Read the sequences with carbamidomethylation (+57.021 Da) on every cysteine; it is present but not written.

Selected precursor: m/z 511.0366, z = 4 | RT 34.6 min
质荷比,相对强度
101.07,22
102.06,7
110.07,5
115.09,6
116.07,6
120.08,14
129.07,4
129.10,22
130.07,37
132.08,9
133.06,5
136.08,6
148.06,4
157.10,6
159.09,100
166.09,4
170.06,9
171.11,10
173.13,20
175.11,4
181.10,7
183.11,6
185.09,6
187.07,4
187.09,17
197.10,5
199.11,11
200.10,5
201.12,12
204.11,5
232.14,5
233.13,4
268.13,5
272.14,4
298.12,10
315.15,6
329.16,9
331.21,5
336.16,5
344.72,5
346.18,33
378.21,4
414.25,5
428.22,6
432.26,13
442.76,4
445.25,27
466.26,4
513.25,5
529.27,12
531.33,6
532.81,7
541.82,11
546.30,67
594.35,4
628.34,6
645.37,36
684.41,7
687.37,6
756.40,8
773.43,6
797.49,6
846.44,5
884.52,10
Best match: KKLDAQLSPTWQVTVGRN
Estimated confidence: confident
Error: +2.8 ppm | Share of listed intensity explained: 71% | Cleavages seen: 11 of 17 | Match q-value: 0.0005 | Termini: one end was not made by the enzyme | Order not shown by the fragments: L3-Q6, P9-T10, G16-R17
Fragment annotation: y1 at 133.06, y3 at 346.18, y4 at 445.25, y5 at 546.30, y6 at 645.37, y7 at 773.43, b2 2+ at 129.10, b6 at 684.41, b7 at 797.49, b8 at 884.52, b8 2+ at 442.76, b10 2+ at 541.82, b12 3+ at 466.26, y2-NH3 at 272.14, y3-NH3 at 329.16, y4-NH3 at 428.22, y5-NH3 at 529.27, y6-NH3 at 628.34, y7-NH3 at 756.40, y7-H2O 2+ at 378.21, b10-H2O 2+ at 532.81, int(VG) at 157.10, int(PT-CO) at 171.11, int(LS-CO) at 173.13, int(PT-H2O) at 181.10, int(LS-H2O) at 183.11, int(SP) at 185.09, int(DA) at 187.07, int(PT) at 199.11, int(AQ) at 200.10, int(LS) at 201.12, int(WQ) at 315.15, int(TVGR) at 414.25, int(PTWQ) at 513.25, imm(Q) at 101.07, imm(W) at 159.09

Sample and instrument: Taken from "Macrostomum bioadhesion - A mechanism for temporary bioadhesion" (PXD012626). The material is from Macrostomum lignano. Footprint, tail tissue or PNA pull-down proteins reduced (DTT), alkylated (iodoacetamide), digested with trypsin, chymotrypsin, V8, LysC or LysN, ZipTip C18 cleanup; nano-HPLC C18 column coupled to Q Exactive. Sample details: strain: DV1; material: tail tissue; extract: deglycosylated. The protease here was Lys-N. Fragmentation by HCD; spectra measured on Q Exactive.